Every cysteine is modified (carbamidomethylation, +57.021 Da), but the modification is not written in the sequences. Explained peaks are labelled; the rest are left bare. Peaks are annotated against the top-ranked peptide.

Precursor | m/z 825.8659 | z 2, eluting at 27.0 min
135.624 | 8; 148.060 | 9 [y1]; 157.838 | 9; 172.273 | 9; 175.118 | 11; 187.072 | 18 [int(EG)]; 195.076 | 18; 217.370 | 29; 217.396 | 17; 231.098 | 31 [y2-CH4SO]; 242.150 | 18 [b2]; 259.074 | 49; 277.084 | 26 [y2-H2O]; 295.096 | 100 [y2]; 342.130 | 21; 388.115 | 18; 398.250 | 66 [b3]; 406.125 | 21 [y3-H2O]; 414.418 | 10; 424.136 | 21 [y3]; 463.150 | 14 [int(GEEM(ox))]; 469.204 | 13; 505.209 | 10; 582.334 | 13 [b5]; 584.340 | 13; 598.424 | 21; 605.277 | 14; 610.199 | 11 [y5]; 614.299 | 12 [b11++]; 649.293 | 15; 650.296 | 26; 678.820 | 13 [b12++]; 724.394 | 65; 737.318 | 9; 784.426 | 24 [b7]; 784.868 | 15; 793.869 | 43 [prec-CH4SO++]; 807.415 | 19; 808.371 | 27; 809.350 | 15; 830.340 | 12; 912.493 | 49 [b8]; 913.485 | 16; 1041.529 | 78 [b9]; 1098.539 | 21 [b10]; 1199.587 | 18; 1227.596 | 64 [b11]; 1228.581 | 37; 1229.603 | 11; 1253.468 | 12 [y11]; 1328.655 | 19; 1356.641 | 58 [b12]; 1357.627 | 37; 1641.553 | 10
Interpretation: IQRPSTTQEGEEM(ox)E [99%]
Formula: C65H107N19O29S; Calculated monoisotopic mass: 1649.7203 Da; Mass error: -1.8 ppm; Share of listed intensity explained: 54%; Bond coverage: 10 of 13; Organism: Mus musculus; Measured neutral mass: 1649.717 Da; Peptide ends: one end was not made by the enzyme

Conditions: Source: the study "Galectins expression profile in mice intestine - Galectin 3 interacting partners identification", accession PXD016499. Species of origin: Mus musculus. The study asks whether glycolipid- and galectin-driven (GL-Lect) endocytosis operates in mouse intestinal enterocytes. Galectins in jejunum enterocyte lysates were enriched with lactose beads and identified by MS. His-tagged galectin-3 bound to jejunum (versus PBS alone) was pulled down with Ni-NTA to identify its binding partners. Sample details: strain: C57BL/6; material: jejunum enterocytes. The protease used was trypsin. MS2 fragmentation method: HCD.